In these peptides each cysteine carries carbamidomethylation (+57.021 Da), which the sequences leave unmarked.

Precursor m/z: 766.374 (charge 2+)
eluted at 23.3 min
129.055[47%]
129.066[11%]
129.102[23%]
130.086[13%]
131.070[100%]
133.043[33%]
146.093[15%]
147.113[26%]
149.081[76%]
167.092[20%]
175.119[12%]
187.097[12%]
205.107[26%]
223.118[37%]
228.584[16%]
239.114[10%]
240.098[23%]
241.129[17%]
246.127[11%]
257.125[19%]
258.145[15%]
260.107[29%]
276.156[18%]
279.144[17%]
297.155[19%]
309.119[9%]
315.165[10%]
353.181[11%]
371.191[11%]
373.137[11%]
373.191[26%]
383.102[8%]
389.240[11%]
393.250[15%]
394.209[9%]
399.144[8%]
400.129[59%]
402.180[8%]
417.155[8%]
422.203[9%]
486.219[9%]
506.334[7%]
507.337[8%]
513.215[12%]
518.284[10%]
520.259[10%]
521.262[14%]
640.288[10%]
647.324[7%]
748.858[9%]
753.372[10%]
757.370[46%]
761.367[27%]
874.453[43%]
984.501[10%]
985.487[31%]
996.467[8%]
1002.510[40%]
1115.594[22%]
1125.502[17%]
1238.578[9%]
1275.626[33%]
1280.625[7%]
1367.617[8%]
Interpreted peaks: y1 at 147.113; y2 at 276.156; y3 at 389.240; y4 at 518.284; y5 at 647.324; y6 at 761.367; y7 at 874.453; y8 at 1002.510; y9 at 1115.594; y10 at 1275.626; b2 at 257.125; b3 at 417.155; y1-H2O at 129.102; y1-NH3 at 130.086; y2-H2O at 258.145; y8-H2O at 984.501; y8-NH3 at 985.487; b2-H2O at 239.114; b2-NH3 at 240.098; b3-H2O at 399.144; b3-NH3 at 400.129; b4-NH3 at 513.215; b5-H2O at 640.288; b6-H2O at 753.372; b8-H2O at 996.467; b9-H2O at 1125.502; b10-H2O at 1238.578; b11-H2O at 1367.617; p-H2O^2 at 757.370; internal-NEE at 373.137; internal-QCI at 402.180; internal-LNEE at 486.219; immonium C(cam) at 133.043
Proposed peptide: QQCIQLNEEIEK
Conf.: 99%
Calculated monoisotopic mass: 1530.7348 Da
Cleavages seen: 10 of 11
Protein: A-kinase anchor protein 9 (AKAP9, Q99996)
Residues: 834-845
Measured neutral mass: 1530.733 Da

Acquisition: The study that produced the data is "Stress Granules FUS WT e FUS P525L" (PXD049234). The sample is from Homo sapiens. The study characterises the protein content of stress granules in a neural human cell model carrying wild-type FUS or the ALS-linked FUS P525L mutant. Stress granules induced by arsenite were immunoprecipitated through GFP-tagged G3BP1, with beads-only controls, in triplicate. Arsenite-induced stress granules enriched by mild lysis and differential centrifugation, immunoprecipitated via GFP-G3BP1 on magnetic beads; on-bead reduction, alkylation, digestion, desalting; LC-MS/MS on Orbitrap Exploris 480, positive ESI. Sample conditions: material: stress granule immunoprecipitate; genotype: FUS P525L; treatment: anti-GFP pull-down (GFP-G3BP1); stress: sodium arsenite 0.5 mM. Digestion was done with trypsin. Fragmentation by HCD; spectra measured on Orbitrap Exploris 480.